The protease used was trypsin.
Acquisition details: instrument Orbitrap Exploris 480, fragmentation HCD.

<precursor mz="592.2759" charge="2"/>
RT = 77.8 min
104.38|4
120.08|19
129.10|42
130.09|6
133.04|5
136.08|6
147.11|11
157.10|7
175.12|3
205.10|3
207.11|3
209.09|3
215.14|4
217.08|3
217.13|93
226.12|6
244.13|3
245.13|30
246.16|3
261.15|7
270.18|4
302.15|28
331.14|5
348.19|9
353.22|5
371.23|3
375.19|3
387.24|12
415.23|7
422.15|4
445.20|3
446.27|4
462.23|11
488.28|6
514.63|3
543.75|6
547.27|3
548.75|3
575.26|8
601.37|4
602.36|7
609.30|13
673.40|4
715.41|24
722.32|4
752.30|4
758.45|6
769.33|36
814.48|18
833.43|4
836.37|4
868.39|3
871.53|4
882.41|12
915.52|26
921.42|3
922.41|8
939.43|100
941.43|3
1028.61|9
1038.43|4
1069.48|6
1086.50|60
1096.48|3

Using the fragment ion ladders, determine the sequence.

Precursor neutral mass is 1182.537 Da (m/z 592.2759, charge state 2+).

y series read C-terminus first; origin at water plus a proton (19.018):
y1 147.11: +128.09 = K
y2 261.15: +114.04 = N
y3 348.19: +87.04 = S
y4 462.23: +114.04 = N
y5 609.30: +147.07 = F
y6 769.33: +160.03 = C(+57.02)
y7 882.41: +113.08 = L/I
y8 939.43: +57.02 = G
y9 1086.50: +147.07 = F
Difference between MH+ and the last y ion: 97.04 = P

From a start of one proton (1.007), the b ions read from the N-terminal end:
b2 245.13: +244.12 = a gap consistent with F + P, or L/I + M
b3 302.15: +57.02 = G
b4 415.23: +113.08 = L/I
b5 575.26: +160.03 = C(+57.02)
b6 722.32: +147.06 = F
b7 836.37: +114.05 = N
Remaining mass between the last b ion and MH+ - H2O: 329.16 = a gap, not read here

The matching sequence is PFGLC[Carbamidomethyl]FNSNK, which has a calculated mass of 1182.549 Da. These steps cannot tell L from I.

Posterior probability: 90%
Peak labels: 147.11 = y1, 261.15 = y2, 348.19 = y3, 462.23 = y4, 609.30 = y5, 769.33 = y6, 882.41 = y7, 939.43 = y8, 1086.50 = y9, 543.75 = y9^2+, 245.13 = b2, 302.15 = b3, 415.23 = b4, 575.26 = b5, 722.32 = b6, 836.37 = b7, 129.10 = y1-H2O, 130.09 = y1-NH3, 244.13 = y2-NH3, 445.20 = y4-NH3, 752.30 = y6-NH3, 921.42 = y8-H2O, 922.41 = y8-NH3, 1069.48 = y9-NH3, 217.13 = a2, 387.24 = a4, 547.27 = a5, 205.10 = internal FG, 331.14 = internal GLC[Carbamidomethyl], 422.15 = internal C[Carbamidomethyl]FN, 120.08 = immonium F, 133.04 = immonium C(cam)